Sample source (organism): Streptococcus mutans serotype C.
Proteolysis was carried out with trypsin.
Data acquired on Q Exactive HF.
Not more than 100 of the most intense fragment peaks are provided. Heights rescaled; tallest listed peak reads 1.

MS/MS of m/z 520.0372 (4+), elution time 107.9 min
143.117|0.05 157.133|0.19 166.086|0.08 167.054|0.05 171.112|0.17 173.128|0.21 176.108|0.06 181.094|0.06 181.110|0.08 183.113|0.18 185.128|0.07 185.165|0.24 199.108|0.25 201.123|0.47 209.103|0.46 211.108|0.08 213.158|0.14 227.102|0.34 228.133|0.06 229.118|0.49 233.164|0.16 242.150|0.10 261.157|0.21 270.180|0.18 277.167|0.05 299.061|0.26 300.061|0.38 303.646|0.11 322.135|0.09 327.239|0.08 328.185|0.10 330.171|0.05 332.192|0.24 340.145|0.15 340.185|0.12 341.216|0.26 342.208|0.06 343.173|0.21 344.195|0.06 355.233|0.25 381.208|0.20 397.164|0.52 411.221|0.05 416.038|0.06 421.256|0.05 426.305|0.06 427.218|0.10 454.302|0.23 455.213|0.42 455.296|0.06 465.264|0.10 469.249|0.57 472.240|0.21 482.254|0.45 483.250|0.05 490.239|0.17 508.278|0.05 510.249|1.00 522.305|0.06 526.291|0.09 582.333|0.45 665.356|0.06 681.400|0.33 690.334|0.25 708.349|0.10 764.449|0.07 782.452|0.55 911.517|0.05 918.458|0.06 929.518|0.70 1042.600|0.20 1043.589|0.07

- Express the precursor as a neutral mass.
  The calculation (m/z − 1.00728) × 4 returns 2076.120 Da.

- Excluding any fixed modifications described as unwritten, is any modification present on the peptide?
  None.

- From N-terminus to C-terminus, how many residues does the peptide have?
  20 residues.

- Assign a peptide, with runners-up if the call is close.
  HAMGIPTVEVIFTVLHAGGK [0.99]

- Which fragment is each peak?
  261.16 y3+, 332.19 y4+, 469.25 y5+, 582.33 y6+, 681.40 y7+, 782.45 y8+, 929.52 y9+, 465.26 y9++, 1042.60 y10+, 209.10 b2+, 340.15 b3+, 397.16 b4+, 510.25 b5+, 708.35 b7+, 764.45 y8-H2O+, 911.52 y9-H2O+, 322.14 b3-H2O+, 690.33 b7-H2O+, 918.46 b9-H2O+, 181.11 a2+, 482.25 a5+, 143.12 int GI-CO, 171.11 int GI, 173.13 int TV-CO, 183.11 int TV-H2O, 185.17 int VI-CO, 199.11 int PT, 201.12 int TV, 211.11 int VE-H2O, 213.16 int VI, 229.12 int VE, 328.19 int VEV, 421.26 int VLHA, 427.22 int PTVE